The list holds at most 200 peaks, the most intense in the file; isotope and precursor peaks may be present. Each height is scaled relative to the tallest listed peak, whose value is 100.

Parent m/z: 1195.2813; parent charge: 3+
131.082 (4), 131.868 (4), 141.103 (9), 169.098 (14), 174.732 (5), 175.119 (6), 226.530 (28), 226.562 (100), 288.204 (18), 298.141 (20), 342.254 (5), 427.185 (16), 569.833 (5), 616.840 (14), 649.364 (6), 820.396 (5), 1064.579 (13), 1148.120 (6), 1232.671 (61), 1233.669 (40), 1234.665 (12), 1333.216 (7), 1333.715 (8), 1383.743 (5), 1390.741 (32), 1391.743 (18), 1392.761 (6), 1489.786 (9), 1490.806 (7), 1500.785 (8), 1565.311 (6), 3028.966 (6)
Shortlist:
1) SAPAEESFTSLAVHPDGTLLAVGTPASTVQVFDIR | toss-up, 60%
2) anything else | toss-up, 40%
Measured neutral mass: 3582.822 Da
Ion assignments:
131.08: a(2)+
141.10: int. AP-CO
169.10: int. AP
175.12: y(1)+
288.20: y(2)+
298.14: int. PAE
427.19: int. PAEE
616.84: y(11)++
649.36: y(5)+
820.40: b(16)++
1064.58: y(9)+
1232.67: y(11)+
1233.67: y(11)+ isotope
1234.67: y(11)+ 2nd isotope
1390.74: y(13)+
1391.74: y(13)+ isotope

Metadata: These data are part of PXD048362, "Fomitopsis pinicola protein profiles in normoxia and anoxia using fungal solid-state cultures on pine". The specimen is from Fomitopsis pinicola. For digestion, trypsin was used. MS used: Orbitrap Exploris 480.